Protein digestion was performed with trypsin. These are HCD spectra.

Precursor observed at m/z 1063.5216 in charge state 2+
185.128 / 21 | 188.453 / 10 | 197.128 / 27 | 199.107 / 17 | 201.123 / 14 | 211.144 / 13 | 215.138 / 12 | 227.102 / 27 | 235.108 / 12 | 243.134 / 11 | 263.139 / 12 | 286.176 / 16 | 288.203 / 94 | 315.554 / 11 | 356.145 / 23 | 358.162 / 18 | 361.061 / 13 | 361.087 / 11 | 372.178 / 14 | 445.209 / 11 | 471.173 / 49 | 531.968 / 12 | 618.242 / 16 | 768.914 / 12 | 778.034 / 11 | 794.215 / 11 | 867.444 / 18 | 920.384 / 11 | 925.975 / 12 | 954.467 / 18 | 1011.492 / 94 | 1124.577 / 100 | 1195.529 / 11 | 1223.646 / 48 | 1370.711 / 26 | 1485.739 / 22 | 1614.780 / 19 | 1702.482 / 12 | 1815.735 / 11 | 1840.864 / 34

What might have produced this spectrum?
ALTPEEDFVLGSMLGYDIR [90%]

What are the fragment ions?
* 288.203 = y2 +IR
* 867.444 = y7
* 954.467 = y8 +S
* 1011.492 = y9 +G
* 1124.577 = y10 +L
* 1223.646 = y11 +V
* 1370.711 = y12 +F
* 1485.739 = y13 +D
* 1614.780 = y14 +E
* 1840.864 = y16 +PE
* 185.128 = b2 +AL
* 286.176 = b3 +T
* 197.128 = internal-LT-H2O
* 199.107 = internal-TP
* 215.138 = internal-LT
* 227.102 = internal-PE
* 356.145 = internal-PEE
* 471.173 = internal-PEED
* 618.242 = internal-PEEDF

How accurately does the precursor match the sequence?
m/z calculated: 1063.5274. Resulting error: -5.4 ppm.